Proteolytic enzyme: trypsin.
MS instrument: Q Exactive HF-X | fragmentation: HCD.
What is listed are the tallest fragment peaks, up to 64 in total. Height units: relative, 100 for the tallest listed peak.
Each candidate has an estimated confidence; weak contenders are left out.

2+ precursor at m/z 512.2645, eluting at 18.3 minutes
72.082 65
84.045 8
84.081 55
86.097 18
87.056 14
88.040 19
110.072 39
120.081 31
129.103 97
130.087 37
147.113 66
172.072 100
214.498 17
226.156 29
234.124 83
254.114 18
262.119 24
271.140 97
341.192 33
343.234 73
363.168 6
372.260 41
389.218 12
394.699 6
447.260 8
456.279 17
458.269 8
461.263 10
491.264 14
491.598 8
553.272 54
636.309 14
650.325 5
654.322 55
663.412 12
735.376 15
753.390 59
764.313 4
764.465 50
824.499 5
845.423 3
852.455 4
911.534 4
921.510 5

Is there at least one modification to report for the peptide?
No modifications to list.

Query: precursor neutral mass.
Multiplying (m/z − 1.00728) by 2 gives a neutral mass of 1022.514 Da.

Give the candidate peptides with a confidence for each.
1. NGVVTPDHGK (99%)

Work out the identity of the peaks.
72.082 is imm V, 84.081 is imm K-NH3, 87.056 is a1, 88.040 is imm D, 110.072 is imm H, 129.103 is y1-H2O, 130.087 is y1-NH3, 147.113 is y1, 172.072 is b2, 254.114 is b3-NH3, 271.140 is b3, 341.192 is y3, 553.272 is y5, 636.309 is y6-H2O, 654.322 is y6, 735.376 is y7-H2O, 753.390 is y7, 852.455 is y8

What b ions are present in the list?
b2 and b3.